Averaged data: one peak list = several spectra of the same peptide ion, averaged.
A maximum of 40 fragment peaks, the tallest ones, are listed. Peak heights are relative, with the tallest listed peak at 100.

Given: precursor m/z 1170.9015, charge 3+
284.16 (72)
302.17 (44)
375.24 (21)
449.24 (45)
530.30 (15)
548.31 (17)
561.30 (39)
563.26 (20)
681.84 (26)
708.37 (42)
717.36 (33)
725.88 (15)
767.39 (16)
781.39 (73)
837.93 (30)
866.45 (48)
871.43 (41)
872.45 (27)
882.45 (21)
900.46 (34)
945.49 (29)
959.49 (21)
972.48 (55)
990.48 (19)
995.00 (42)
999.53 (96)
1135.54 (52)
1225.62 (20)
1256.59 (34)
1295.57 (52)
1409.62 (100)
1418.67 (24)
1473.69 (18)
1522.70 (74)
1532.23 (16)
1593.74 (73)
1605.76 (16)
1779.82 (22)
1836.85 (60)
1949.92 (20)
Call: STIFVQSHVPEHAQLGWALNC[Carbamidomethyl]YTYFGELSR, 99%
Modified residues: carbamidomethylation on C21
Formula: C160H232N42O46S
Intensity explained: 91%
Taxon: Escherichia coli
Residues the ladder does not order: S1-I3, Q6-H8, P10-E11, G26-E27, L28-R30
Peak identities:
284.16 (72) "b3-H2O"
302.17 (44) "b3"
375.24 (21) "y3"
449.24 (45) "b4"
530.30 (15) "b5-H2O"
548.31 (17) "b5"
561.30 (39) "y5"
563.26 (20) "PEHAQ internal"
681.84 (26) "b12^2"
708.37 (42) "y6"
717.36 (33) "b13^2"
725.88 (15) "unassigned"
767.39 (16) "unassigned"
781.39 (73) "b14^2"
837.93 (30) "b15^2"
866.45 (48) "b16^2"
871.43 (41) "y7"
872.45 (27) "y7 13C"
882.45 (21) "b8-H2O"
900.46 (34) "b8"
945.49 (29) "unassigned"
959.49 (21) "b17^2"
972.48 (55) "y8"
990.48 (19) "unassigned"
995.00 (42) "b18^2"
999.53 (96) "b9"
1135.54 (52) "y9"
1225.62 (20) "b11"
1256.59 (34) "y21^2"
1295.57 (52) "y10"
1409.62 (100) "y11"
1418.67 (24) "unassigned"
1473.69 (18) "y25-NH3^2"
1522.70 (74) "y12"
1532.23 (16) "unassigned"
1593.74 (73) "y13"
1605.76 (16) "unassigned"
1779.82 (22) "y14"
1836.85 (60) "y15"
1949.92 (20) "y16"

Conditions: The sample was prepared from Escherichia coli. Fragmentation was done with HCD.